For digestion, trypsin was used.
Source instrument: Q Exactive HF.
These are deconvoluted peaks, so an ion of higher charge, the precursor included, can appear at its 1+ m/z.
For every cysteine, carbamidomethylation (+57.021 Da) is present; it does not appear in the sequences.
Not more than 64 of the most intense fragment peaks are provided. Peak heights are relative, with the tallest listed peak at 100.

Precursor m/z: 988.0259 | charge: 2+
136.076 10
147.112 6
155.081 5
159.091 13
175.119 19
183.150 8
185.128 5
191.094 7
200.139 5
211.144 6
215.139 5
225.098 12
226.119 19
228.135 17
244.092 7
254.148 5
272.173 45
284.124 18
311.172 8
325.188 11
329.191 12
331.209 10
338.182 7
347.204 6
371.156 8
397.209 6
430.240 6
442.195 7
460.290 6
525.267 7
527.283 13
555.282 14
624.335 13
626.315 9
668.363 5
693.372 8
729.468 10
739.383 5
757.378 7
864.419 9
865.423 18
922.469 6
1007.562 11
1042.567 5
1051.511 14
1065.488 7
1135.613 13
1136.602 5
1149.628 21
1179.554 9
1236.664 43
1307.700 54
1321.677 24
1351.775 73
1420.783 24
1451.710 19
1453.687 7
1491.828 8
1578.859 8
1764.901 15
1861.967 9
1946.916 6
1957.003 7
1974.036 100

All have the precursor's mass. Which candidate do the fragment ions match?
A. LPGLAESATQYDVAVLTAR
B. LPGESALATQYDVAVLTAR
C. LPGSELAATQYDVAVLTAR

Candidate B, LPGESALATQYDVAVLTAR. b and y ion matches: 12 for A, 17 for B and 13 for C.

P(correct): 0.99
Peak labels: 1307.700 y12+, 1236.664 y11+, 1420.783 y13+, 175.119 y1+, 284.124 internal-PGE, 1764.901 y17+, 555.282 b6+, 1135.613 y10+, 527.283 a6+, 329.191 y3-H2O+, 1007.562 y9+, 729.468 y7+, 136.076 Imm-Y, 1861.967 y18+, 1491.828 y14+, 1578.859 y15+, 183.150 a2+, 371.156 internal-PGES, 442.195 internal-PGESA, 397.209 b4+, 211.144 b2+, 922.469 y18-H2O++, 347.204 y3+, 460.290 y4+, 668.363 b7+